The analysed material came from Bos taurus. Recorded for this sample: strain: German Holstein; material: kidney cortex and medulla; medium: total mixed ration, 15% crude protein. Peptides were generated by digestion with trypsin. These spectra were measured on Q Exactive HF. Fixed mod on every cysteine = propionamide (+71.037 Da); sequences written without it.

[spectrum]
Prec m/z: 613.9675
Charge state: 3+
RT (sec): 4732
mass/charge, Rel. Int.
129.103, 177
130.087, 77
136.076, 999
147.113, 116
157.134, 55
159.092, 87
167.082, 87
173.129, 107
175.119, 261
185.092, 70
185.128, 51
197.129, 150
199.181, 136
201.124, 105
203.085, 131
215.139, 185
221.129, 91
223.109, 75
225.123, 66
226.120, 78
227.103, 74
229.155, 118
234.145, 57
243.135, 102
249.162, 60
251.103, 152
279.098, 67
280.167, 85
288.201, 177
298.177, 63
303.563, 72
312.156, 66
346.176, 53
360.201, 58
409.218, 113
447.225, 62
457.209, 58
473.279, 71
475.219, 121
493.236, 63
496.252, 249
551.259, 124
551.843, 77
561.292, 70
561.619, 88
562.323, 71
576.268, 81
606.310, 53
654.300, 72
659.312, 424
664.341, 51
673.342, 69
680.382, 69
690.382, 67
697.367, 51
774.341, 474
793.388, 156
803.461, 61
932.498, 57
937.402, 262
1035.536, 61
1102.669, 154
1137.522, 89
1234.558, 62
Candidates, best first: {"ELSYLPSLYDYSAYR": 0.99}
Modified residues: none
Molecular formula: C86H122N18O27
Theoretical neutral mass: 1838.8727 Da
Mass error: +4.3 ppm
Share of listed intensity explained: 58%
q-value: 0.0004
Protein: Complement component C7 (C7, Q29RQ1)
Species: Bos taurus
Precursor neutral mass: 1838.881 Da
Residues whose order the peaks leave open: E1-L2, S3-Y4, S7-L8, A13-Y14
Ion assignments: y1 (175.119), y3 (409.218), y4 (496.252), y5 (659.312), y6 (774.341), y7 (937.402), y9 (1137.522), y10 (1234.558), b2 (243.135), b4 (493.236), b5 (606.310), b2-H2O (225.123), b3-H2O (312.156), b4-H2O (475.219), a2 (215.139), int. PS-H2O (167.082), int. LS-CO (173.129), int. PS (185.092), int. LS (201.124), int. SY-CO (223.109), int. SY (251.103), int. YD (279.098), int. LPS-H2O (280.167), int. LPS (298.177), int. PSLYD (576.268), imm. Y (136.076)